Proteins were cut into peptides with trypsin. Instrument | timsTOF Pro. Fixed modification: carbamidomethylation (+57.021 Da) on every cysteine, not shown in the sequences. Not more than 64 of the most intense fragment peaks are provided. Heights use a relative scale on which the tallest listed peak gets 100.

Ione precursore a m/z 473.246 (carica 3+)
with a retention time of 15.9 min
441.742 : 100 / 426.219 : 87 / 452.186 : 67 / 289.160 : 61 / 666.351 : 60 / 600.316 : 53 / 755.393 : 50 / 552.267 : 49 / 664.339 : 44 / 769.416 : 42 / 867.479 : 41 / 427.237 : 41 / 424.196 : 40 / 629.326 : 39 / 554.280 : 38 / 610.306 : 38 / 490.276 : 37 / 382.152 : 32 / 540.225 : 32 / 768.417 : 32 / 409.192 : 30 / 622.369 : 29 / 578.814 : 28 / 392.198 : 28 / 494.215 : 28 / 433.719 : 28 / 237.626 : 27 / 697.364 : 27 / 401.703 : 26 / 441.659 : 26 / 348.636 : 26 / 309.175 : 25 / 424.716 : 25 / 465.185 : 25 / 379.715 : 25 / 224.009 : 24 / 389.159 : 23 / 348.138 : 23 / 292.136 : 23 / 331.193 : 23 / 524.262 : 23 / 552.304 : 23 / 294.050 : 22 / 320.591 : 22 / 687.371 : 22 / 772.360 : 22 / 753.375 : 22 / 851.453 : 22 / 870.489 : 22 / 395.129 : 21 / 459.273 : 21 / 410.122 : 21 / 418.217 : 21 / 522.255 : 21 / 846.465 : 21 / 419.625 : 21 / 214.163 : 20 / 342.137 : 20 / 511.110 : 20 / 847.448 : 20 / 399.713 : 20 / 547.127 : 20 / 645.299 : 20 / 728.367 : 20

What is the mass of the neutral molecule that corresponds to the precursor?
M = (m/z − 1.00728) × 3 = 1416.716 Da.

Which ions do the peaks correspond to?
  289.160 y3 +GGR
  426.219 y4 +H
  554.280 y5 +Q
  867.479 y8 +LSL
  552.304 y10 2+ +HV
  452.186 b4
  664.339 b6 +VL
  409.192 y4-NH3
  578.814 y11-H2O 2+
  424.196 a4

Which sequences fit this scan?
DQAHVLSLQHGGR (99%)

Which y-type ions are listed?
y3, y4, y5, y8 and y10.

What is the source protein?
Papilin (paplna, A0A6P6R7G9, Carassius auratus), residues 779 to 791 (other genes whose proteins hold it: 8).